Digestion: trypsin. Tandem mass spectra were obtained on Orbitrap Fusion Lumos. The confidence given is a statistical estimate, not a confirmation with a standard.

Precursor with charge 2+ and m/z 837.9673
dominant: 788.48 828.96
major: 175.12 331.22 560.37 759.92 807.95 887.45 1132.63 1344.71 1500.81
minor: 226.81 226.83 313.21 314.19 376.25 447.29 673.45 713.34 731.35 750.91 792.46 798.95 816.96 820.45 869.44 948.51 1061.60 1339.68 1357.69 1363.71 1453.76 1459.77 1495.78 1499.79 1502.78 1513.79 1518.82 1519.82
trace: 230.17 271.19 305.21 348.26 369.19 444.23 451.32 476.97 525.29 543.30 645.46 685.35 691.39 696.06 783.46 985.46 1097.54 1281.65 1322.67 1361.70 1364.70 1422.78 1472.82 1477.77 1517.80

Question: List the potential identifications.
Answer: {"(tmtpro)-AALIDC(cam)LAPDRR": "confident"}

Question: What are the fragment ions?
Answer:
* 175.12 = y1+
* 305.21 = whole tag
* 313.21 = y2-H2O+
* 314.19 = y2-NH3+
* 331.22 = y2+
* 348.26 = a1+
* 369.19 = internal-PDR
* 376.25 = b1+
* 444.23 = y7++
* 447.29 = b2+
* 525.29 = y4-H2O+
* 543.30 = y4+
* 560.37 = b3+
* 645.46 = a4+
* 673.45 = b4+
* 750.91 = b11++
* 788.48 = b5+
* 828.96 = precursor-H2O++
* 869.44 = y7-H2O+
* 887.45 = y7+
* 948.51 = b6+
* 985.46 = y8-NH3+
* 1061.60 = b7+
* 1132.63 = b8+
* 1344.71 = b10+
* 1472.82 = a11+
* 1500.81 = b11+

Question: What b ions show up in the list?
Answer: b1, b2, b3, b4, b5, b6, b7, b8, b10 and b11.

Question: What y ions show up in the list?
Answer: y1, y2, y4 and y7.